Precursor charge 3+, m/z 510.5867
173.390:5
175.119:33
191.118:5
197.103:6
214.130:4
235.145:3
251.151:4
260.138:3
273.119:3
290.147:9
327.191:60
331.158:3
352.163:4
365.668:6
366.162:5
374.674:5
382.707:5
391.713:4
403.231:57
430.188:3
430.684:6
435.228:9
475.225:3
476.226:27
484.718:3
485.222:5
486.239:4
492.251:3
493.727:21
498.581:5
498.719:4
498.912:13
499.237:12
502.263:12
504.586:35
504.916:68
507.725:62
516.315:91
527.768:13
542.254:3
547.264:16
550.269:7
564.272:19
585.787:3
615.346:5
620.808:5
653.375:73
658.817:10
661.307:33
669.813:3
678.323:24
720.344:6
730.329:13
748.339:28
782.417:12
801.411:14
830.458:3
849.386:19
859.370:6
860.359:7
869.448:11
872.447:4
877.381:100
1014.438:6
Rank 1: GRFDANSEHLLDR, probability 0.99
PTMs: none
Chemical formula: C64H100N22O22
Calculated mass: 1528.7383 Da
Explained intensity: 87%
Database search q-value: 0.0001
Species: Ferrimicrobium acidiphilum
Precursor neutral mass: 1528.738 Da
Stretches of unproven order: G1-R2, F3-D4
Peak identities:
* 877.381 = b8
* 516.315 = y4
* 653.375 = y5
* 504.916 = precursor-NH3+++
* 507.725 = b9++
* 327.191 = y5++
* 403.231 = y3
* 504.586 = precursor-H2O+++
* 175.119 = y1
* 661.307 = b6
* 748.339 = b7
* 476.226 = b4
* 678.323 = b12++
* 849.386 = a8
* 564.272 = b10++
* 547.264 = b5
* 527.768 = y9++
* 730.329 = b7-H2O
* 782.417 = y6
* 869.448 = y7
* 658.817 = y11++
* 290.147 = y2
* 435.228 = y7++
* 860.359 = b8-NH3
* 197.103 = b2-NH3
* 365.668 = b7-H2O++
* 720.344 = a7
* 1014.438 = b9
* 859.370 = b8-H2O
* 430.684 = b8-NH3++
* 620.808 = b11++
* 366.162 = b7-NH3++
* 374.674 = b7++
* 382.707 = y6-H2O++
* 251.151 = HL internal
* 214.130 = b2
* 391.713 = y6++
* 498.719 = b9-H2O++
* 430.188 = b8-H2O++
* 331.158 = b6++
* 492.251 = y8++
* 669.813 = b12-NH3++
* 273.119 = y2-NH3

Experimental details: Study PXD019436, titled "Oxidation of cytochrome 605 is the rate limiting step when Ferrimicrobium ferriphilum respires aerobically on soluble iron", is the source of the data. The sample originates from Ferrimicrobium acidiphilum DSM 19497. Recorded for this sample: run type: fraction series; strain: DSM 19497; material: cells; fraction: basic reverse phase fraction 05. The proteins underwent trypsin digestion. How were the spectra acquired? On Orbitrap Fusion, using HCD.